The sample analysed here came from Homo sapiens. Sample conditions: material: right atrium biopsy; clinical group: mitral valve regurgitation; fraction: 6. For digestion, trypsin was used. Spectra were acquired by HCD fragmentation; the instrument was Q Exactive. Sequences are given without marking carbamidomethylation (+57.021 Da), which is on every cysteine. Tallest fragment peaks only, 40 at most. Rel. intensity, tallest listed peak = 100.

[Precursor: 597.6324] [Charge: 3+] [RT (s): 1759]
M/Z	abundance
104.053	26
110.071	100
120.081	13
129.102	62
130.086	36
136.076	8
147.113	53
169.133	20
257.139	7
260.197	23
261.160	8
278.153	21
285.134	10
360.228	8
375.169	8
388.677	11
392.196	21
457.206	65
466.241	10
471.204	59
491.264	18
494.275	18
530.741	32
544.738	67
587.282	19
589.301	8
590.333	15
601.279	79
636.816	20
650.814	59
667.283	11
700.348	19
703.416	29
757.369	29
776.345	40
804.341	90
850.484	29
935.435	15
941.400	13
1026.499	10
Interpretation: YREW[+31.9898]HHFLVVNMK - 85%; or another sequence or form - 15%
Mods: dioxidation on W4
Molecular formula: C83H119N23O20S
Calculated mass: 1789.8722 Da
Precursor error: +1.7 ppm
Explained intensity: 80%
Bond coverage: 9 of 12
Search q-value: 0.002
Species: Homo sapiens
Precursor neutral mass: 1789.875 Da
Order taken from the database: Y1-W4
Ions assigned:
* 104.053 = immonium M
* 110.071 = immonium H
* 120.081 = immonium F
* 129.102 = y1-H2O
* 130.086 = y1-NH3
* 136.076 = immonium Y
* 147.113 = y1
* 257.139 = internal HF-CO
* 261.160 = internal FL
* 278.153 = y2
* 285.134 = internal HF
* 360.228 = internal FLV
* 375.169 = y3-NH3
* 392.196 = y3
* 471.204 = b6^2
* 491.264 = y4
* 494.275 = y8^2
* 544.738 = b7^2
* 590.333 = y5
* 601.279 = b8^2
* 650.814 = b9^2
* 667.283 = b4
* 700.348 = b10^2
* 703.416 = y6
* 757.369 = b11^2
* 776.345 = a5
* 804.341 = b5
* 850.484 = y7
* 941.400 = b6